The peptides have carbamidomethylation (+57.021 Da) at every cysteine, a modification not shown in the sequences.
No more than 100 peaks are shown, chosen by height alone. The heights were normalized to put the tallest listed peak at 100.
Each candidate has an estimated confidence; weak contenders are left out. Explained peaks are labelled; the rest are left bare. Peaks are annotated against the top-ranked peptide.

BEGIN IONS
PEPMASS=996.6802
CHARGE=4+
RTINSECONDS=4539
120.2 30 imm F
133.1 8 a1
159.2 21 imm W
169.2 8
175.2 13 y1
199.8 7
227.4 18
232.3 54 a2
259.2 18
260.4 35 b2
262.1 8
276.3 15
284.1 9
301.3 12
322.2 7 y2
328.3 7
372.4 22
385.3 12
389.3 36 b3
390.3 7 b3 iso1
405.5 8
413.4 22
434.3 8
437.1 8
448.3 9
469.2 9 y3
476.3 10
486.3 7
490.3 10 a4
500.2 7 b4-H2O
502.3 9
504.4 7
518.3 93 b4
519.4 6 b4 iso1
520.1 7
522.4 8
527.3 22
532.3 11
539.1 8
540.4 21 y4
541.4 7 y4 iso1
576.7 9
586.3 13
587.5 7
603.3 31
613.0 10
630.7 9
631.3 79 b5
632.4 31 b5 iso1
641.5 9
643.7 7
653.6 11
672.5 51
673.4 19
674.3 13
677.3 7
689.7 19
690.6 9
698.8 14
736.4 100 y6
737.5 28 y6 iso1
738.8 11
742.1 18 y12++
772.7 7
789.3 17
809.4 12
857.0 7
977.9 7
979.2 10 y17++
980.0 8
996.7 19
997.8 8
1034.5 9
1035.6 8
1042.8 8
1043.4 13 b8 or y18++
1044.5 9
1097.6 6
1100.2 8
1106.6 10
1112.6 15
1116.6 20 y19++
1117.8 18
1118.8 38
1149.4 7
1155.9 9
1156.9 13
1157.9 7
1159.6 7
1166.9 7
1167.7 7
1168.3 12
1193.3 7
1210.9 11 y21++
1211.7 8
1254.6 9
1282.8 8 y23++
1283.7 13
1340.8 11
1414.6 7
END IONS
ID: CVEELPEWNFDGSSTFQSEGSNSDMYLHPVAM[Oxidation]FR at M+1
ID confidence: 0.65
Alternatives: CVEELPEWNFDGSSTFQSEGSN[Deamidated]SDMYLHPVAM[Oxidation]FR (0.10); CVEELPEWNFDGSSTFQ[Deamidated]SEGSNSDMYLHPVAM[Oxidation]FR (0.05); other (0.20)
Neutral mass: 3982.692 Da (M+1 peak)

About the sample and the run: The study's record names Homo sapiens and Mus musculus. Experimental condition: genotype: Abca4-/-Rdh8-/- double knockout; material: retina. The peptides result from digestion with trypsin. The spectra come from Orbitrap Fusion Lumos, and fragmentation was by HCD. MS2 resolution: low (0.5 m/z tolerance).